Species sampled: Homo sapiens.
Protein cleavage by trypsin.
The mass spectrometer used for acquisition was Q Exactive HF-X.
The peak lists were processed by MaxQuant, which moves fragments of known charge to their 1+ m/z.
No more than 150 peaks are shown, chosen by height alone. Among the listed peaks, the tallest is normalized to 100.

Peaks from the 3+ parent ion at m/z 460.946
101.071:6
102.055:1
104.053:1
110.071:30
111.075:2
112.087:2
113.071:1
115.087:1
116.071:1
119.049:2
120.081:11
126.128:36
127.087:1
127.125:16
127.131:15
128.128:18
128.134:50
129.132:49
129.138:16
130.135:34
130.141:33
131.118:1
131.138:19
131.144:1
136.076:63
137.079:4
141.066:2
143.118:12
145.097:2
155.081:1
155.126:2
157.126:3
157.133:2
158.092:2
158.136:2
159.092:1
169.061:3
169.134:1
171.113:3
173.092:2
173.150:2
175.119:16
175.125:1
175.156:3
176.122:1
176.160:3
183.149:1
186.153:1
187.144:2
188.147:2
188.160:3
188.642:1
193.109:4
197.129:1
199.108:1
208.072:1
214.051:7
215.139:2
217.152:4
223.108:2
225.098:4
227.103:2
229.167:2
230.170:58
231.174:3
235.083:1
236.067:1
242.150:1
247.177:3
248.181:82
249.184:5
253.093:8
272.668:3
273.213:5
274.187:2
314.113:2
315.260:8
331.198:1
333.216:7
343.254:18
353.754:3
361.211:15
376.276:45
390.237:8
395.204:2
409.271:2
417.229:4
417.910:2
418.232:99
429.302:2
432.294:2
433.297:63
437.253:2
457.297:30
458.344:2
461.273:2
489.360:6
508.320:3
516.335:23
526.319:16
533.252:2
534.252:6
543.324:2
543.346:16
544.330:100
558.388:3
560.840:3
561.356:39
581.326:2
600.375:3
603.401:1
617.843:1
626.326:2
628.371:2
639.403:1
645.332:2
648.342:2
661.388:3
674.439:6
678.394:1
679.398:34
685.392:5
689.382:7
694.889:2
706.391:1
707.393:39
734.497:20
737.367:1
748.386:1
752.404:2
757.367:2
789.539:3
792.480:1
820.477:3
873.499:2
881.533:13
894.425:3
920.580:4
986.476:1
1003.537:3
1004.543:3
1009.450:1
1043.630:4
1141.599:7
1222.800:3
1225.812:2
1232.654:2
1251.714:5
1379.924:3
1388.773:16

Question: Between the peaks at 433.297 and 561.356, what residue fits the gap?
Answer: The interval measures 128.059 and matches glutamine (Q), residue mass 128.059.

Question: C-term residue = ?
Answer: Lysine, symbol K.

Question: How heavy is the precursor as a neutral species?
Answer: 1379.816 Da, i.e. (m/z − 1.00728) × 3.

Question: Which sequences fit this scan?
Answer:
  (+229.16)-LNSYIQGK(+229.16) | 99%

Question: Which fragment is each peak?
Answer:
376.276  y1
188.642  y1^2
433.297  y2
217.152  y2^2
561.356  y3
674.439  y4
343.254  b1
457.297  b2
544.330  b3
707.393  b4
820.477  b5
543.346  y3-H2O
272.668  y3-NH3^2
526.319  b3-H2O
689.382  b4-H2O
315.260  a1
429.302  a2
516.335  a3
679.398  a4
792.480  a5
242.150  int. IQ
101.071  imm(Q)
136.076  imm(Y)
230.170  cleaved tag
126.128  tag reporter
127.125  tag reporter
127.131  tag reporter
128.128  tag reporter
128.134  tag reporter
129.132  tag reporter
129.138  tag reporter
130.135  tag reporter
130.141  tag reporter
131.138  tag reporter
131.144  tag reporter
137.079  imm(Y) M+1
231.174  cleaved tag M+1

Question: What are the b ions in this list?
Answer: b1, b2, b3, b4 and b5.

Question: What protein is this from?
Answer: Heme-binding protein 2 (HEBP2, Q9Y5Z4), residues 69 to 76.

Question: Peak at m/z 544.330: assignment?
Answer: The signal at m/z 544.330 is annotated b3: the first 3 residues (LNS), charge 1+.